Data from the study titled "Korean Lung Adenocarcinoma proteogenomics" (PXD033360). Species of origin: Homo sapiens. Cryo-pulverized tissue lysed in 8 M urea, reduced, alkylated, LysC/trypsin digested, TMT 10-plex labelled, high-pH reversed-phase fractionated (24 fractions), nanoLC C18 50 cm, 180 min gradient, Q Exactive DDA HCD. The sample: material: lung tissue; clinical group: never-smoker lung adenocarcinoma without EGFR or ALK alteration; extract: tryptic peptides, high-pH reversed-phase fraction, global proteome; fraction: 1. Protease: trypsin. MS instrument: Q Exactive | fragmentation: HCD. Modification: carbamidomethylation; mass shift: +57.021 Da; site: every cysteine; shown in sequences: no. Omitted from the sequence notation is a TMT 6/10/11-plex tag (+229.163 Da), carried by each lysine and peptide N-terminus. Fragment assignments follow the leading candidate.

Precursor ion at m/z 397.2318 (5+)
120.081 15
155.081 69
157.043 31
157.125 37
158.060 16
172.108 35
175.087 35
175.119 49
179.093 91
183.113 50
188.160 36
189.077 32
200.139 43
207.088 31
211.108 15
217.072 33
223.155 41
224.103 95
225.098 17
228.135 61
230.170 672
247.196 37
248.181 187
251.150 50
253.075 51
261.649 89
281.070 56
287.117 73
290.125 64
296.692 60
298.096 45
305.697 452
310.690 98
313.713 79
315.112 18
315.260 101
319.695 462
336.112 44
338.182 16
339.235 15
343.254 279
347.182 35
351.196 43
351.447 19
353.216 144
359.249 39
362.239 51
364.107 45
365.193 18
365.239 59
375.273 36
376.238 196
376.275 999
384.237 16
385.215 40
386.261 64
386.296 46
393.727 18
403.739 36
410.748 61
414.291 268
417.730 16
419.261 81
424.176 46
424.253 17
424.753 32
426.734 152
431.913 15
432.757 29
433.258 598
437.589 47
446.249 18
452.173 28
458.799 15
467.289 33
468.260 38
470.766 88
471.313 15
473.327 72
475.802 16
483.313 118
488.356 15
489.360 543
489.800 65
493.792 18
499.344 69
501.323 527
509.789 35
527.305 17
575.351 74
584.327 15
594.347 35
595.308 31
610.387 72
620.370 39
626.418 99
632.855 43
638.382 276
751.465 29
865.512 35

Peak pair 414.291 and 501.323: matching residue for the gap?
A residue mass of 87.032, that of serine (S), matches the observed gap of 87.032.

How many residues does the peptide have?
13 amino acid residues.

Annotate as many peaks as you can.
376.275 y1 +K
489.360 y2 +L
626.418 y3 +H
313.713 y3(2+)
393.727 y4(2+) +C
343.254 b1 +L
414.291 b2 +A
501.323 b3 +S
638.382 b4 +H
319.695 b4(2+)
751.465 b5 +L
376.238 b5(2+)
865.512 b6 +N
433.258 b6(2+)
489.800 b7(2+) +L
359.249 y1-17
385.215 y4-17(2+)
483.313 b3-18
620.370 b4-18
310.690 b4-18(2+)
424.253 b6-18(2+)
315.260 a1
386.296 a2
473.327 a3
610.387 a4
200.139 LN-28 internal
207.088 SH-18 internal
223.155 HL-28 internal
225.098 SH internal
228.135 LN internal
251.150 HL internal
298.096 CH internal
338.182 SHL internal
365.193 HLN internal
230.170 intact tag

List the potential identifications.
LASHLNLAM[+15.9949]CHLK (confidence 90%)

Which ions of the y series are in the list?
y1, y2, y3 and y4.

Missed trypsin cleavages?
No, none.